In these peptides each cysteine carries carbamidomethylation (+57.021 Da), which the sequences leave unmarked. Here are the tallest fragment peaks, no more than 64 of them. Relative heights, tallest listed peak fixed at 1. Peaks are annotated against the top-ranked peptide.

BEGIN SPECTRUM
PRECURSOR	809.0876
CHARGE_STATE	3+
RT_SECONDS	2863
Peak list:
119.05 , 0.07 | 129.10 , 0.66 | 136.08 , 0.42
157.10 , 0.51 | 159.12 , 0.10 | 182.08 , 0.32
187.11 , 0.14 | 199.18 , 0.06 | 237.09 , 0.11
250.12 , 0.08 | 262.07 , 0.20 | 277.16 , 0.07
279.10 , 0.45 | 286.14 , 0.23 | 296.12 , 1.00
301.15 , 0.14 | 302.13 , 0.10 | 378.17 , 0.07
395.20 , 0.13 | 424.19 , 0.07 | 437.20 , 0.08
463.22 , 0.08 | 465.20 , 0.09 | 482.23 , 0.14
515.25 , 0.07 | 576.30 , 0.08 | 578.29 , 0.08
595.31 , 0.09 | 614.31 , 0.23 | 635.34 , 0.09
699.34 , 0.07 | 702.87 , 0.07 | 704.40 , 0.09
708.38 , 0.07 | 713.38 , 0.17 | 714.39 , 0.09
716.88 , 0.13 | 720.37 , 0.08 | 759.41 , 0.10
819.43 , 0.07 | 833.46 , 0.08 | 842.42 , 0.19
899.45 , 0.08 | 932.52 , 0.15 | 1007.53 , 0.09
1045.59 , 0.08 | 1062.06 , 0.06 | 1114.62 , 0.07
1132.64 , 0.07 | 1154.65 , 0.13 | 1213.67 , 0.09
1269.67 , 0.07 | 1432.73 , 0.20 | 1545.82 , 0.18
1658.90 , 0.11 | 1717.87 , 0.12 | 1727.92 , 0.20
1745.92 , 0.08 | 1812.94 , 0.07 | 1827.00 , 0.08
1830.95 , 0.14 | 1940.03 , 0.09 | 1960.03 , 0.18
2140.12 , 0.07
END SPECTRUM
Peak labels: 129.10 = a2, 136.08 = imm Y, 157.10 = b2, 182.08 = y1, 277.16 = int(YL), 279.10 = y2-NH3, 286.14 = b3, 296.12 = y2, 301.15 = int(SVN), 395.20 = y3, 465.20 = y4-NH3, 482.23 = y4, 515.25 = int(PGSATT), 578.29 = y5-NH3, 595.31 = y5, 699.34 = b8, 708.38 = y6, 899.45 = b10, 1007.53 = b20-NH3++, 1062.06 = y20-NH3++, 1717.87 = b17, 1812.94 = b18-H2O, 1830.95 = b18, 2140.12 = y20
Candidates: {"GVEPGSATTVVEKLADYLISVNY": "90%"}
Modifications: none; Molecular formula: C109H173N25O37; Calculated mass: 2424.2424 Da; Intensity explained: 54%; Bonds covered: 10 of 22; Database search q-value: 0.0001; Residues the ladder does not order: G1-V2, P4-T8, T9-V10, V11-Y17

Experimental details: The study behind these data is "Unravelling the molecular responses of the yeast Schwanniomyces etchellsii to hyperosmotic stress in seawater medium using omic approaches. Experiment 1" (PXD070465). Sample conditions: organism: Schwanniomyces etchellsii; strain: CECT 11406; material: yeast cells. The sample was digested using trypsin. The peptides were measured on TripleTOF 6600+.